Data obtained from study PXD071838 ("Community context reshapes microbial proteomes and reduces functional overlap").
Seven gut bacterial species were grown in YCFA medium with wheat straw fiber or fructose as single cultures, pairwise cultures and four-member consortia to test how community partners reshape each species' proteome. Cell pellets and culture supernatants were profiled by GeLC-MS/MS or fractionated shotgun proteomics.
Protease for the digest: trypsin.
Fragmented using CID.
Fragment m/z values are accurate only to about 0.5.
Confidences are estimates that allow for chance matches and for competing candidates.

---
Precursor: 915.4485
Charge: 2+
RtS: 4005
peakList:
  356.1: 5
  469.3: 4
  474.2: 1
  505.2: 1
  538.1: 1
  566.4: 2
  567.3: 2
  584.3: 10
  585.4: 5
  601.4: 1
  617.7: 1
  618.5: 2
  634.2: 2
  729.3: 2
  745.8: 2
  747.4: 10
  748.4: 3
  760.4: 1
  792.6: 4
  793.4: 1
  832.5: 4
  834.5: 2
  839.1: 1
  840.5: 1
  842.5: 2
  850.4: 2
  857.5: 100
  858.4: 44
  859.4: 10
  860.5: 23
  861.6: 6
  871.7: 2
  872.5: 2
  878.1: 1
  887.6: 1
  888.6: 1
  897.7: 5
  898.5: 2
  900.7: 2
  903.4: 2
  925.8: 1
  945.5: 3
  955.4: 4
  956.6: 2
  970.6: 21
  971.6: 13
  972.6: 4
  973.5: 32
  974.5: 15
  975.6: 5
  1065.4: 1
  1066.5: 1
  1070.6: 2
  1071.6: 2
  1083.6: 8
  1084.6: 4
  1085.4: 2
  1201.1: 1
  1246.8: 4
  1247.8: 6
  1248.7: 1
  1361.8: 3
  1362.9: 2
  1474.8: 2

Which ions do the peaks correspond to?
{"356.1": "b3", "469.3": "b4", "566.4": "b5-H2O", "584.3": "b5", "585.4": "b5 13C", "747.4": "b6", "748.4": "b6 13C", "760.4": "y7", "832.5": "a7", "857.5": "y8", "858.4": "y8 13C", "860.5": "b7", "861.6": "b7 13C", "945.5": "a8", "955.4": "b8-H2O", "956.6": "b8-H2O 13C", "970.6": "y9", "971.6": "y9 13C", "973.5": "b8", "974.5": "b8 13C", "1070.6": "b9", "1083.6": "y10", "1084.6": "y10 13C", "1246.8": "y11", "1361.8": "y12", "1362.9": "y12 13C"}

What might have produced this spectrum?
- PEELDYIIPGNDDAIR [0.99]

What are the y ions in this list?
y7, y8, y9, y10, y11 and y12.

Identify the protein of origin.
Small ribosomal subunit protein uS2 (rpsB, A0A1M5YT62, Butyrivibrio fibrisolvens), residues 193 to 208.

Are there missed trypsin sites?
Count: 0.